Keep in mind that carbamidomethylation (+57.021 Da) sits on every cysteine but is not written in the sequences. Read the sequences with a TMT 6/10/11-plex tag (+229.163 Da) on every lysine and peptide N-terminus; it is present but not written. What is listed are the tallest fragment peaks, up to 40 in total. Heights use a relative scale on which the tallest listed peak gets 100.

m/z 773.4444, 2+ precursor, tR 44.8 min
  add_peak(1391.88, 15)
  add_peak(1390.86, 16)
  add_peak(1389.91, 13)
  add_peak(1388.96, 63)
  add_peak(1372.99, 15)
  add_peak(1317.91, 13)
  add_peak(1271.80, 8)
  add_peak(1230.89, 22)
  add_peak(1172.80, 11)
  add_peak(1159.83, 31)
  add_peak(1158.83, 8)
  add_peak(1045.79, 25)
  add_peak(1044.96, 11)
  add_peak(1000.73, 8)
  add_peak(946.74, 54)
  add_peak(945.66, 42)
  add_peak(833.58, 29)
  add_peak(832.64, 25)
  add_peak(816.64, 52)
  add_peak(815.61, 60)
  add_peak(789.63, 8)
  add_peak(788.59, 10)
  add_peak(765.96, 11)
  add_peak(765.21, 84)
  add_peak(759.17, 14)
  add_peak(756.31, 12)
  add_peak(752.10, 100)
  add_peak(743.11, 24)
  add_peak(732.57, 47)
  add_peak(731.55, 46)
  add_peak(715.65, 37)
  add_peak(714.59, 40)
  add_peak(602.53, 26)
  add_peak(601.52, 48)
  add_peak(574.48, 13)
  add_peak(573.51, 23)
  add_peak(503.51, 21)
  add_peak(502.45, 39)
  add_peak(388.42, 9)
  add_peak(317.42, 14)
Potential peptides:
#1 SANVLTPSATVTR (very strong, 99%)
Elemental formula: C63[13C]4H117N18[15N]O22; Calculated monoisotopic mass: 1544.8725 Da; Error: +1.1 ppm; Explained intensity: 31%; Bonds covered: 6 of 12; Source protein: Titin (Ttn, A2ASS6); Protein positions: 20136-20148; Species: Mus musculus; Residues whose order the peaks leave open: P7-R13
Fragment ions:
y7+	731.55
y8+	832.64
y9+	945.66
y11+	1158.83
b1+	317.42
b2+	388.42
b3+	502.45
b4+	601.52
b5+	714.59
b6+	815.61
a4+	573.51

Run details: Sample from Mus musculus. Cross-sectional aging study of hearts from genetically diverse Diversity Outbred mice at 6, 12 and 18 months of age, combining transcriptome and TMT proteome data to find age-related changes and genetic loci modulating them. Ten mice of mixed age and sex were labelled per TMT 10-plex batch, and each batch was fractionated. Recorded for this sample: strain: Diversity Outbred; material: heart; mixed in run: 10 mice of ages 6, 12 and 18 months, both sexes. Peptides were produced with trypsin as the protease. These are CID spectra acquired on Orbitrap Fusion. MS2 resolution: low (0.5 m/z tolerance).